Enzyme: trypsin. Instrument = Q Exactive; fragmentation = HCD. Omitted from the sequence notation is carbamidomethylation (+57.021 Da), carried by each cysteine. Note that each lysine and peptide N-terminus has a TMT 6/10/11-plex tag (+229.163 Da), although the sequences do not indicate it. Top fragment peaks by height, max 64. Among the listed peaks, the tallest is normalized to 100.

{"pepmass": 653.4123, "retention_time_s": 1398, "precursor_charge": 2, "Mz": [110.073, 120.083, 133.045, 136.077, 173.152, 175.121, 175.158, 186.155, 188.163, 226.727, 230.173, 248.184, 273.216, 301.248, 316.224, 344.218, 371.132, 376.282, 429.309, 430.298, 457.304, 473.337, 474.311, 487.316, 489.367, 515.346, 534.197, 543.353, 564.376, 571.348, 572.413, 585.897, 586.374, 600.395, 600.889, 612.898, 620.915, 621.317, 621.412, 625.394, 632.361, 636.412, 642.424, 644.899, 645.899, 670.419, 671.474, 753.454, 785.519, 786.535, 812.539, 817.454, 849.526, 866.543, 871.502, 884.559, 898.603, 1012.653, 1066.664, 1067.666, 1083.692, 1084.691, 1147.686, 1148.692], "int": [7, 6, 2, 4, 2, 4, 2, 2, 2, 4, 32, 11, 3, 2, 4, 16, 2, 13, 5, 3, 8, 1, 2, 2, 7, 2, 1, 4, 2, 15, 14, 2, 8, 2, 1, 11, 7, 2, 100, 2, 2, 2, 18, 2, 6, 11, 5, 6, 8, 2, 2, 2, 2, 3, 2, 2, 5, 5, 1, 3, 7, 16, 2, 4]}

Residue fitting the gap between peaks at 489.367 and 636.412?
Observed difference: 147.045. Matching residue: methionine (M) with oxidation. Residue mass: 147.035.

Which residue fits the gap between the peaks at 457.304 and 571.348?
gap=114.044; residue=asparagine (N); residue mass=114.043

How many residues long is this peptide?
It contains 7 residues.

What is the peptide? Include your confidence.
NLNVM(ox)LK (99%)

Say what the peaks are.
intact tag = 230.17 | a1+ = 316.22 | b1+ = 344.22 | y1+ = 376.28 | a2+ = 429.31 | b2+ = 457.30 | y2+ = 489.37 | a3+ = 543.35 | b3+ = 571.35 | y3-CH4SO+ = 572.41 | p-CH4SO++ = 621.41 | y3+ = 636.41 | a4+ = 642.42 | p-NH3++ = 644.90 | b4+ = 670.42 | y4-CH4SO+ = 671.47 | b5-CH4SO+ = 753.45 | y5-CH4SO+ = 785.52 | y5-CH4SO+ iso1 = 786.54 | b5+ = 817.45 | y5+ = 849.53 | b6-CH4SO+ = 866.54 | y6-CH4SO+ = 898.60

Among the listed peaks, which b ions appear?
b1, b2, b3, b4 and b5.

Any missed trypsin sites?
Missed sites: 0.

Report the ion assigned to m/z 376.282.
m/z 376.282 is assigned as y1+, that is, the last residue (K), charge 1+.

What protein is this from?
Large ribosomal subunit protein uL4z (RPL4A, Q9SF40), residues 327 to 333; number of other genes with the same peptide: 7.